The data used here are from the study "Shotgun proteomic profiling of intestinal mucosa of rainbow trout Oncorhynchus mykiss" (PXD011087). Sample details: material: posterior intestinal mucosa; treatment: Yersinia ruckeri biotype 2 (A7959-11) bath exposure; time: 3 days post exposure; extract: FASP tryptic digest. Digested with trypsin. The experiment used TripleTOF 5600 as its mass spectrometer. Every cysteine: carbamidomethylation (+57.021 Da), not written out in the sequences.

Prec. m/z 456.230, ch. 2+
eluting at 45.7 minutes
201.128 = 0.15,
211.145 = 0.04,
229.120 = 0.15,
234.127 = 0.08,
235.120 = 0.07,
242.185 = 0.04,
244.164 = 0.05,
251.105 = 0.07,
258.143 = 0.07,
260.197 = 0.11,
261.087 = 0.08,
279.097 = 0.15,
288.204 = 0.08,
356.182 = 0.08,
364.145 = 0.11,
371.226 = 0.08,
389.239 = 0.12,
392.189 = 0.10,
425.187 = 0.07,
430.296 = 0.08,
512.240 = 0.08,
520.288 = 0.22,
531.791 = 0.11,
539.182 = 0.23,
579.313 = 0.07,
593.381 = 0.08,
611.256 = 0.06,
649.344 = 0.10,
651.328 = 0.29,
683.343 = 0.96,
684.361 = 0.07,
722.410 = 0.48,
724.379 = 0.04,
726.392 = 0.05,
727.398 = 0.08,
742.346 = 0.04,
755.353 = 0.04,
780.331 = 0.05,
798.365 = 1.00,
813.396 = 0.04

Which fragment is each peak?
229.120 = b2, 242.185 = y2-H2O, 260.197 = y2, 279.097 = internal DY, 371.226 = y3-H2O, 389.239 = y3, 392.189 = b3, 520.288 = y4, 539.182 = internal DYME, 683.343 = y5, 798.365 = y6

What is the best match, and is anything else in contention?
IDYMEIK
Posterior probability: 0.99